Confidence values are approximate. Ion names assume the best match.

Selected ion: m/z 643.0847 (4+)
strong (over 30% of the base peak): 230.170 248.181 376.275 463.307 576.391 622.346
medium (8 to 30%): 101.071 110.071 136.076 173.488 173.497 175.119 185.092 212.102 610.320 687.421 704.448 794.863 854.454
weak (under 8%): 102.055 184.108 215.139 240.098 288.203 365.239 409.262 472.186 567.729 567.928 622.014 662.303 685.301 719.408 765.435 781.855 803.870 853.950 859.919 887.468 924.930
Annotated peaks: y1 (376.275) | y2 (463.307) | y3 (576.391) | y4 (704.448) | y4-NH3 (687.421) | b2-H2O (212.102) | b4-NH3 (472.186) | b6-H2O (685.301) | b14-NH3++ (803.870) | b15-H2O++ (859.919) | b16-NH3++ (924.930) | a1 (101.071) | immonium E (102.055) | immonium H (110.071) | intact tag (230.170)
Sequence: QTMQVDEHARPQTTLEQLSK(tmt)
Estimated probability: 90%
Lower-ranked matches: none close
Calculated mass: 2568.3169 Da | Precursor mass error: -2.8 ppm | Matched intensity: 47% | Cleavages seen: 4 of 19 | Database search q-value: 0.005 | Protein's organism: Sus scrofa | Precursor neutral mass: 2568.310 Da

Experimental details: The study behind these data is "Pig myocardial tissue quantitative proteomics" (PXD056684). Derived from Sus scrofa domesticus. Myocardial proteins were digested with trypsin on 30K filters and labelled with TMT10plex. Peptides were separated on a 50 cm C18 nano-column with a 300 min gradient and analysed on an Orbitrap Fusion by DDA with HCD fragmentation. The digest was prepared with trypsin. Measured on Orbitrap Fusion (HCD).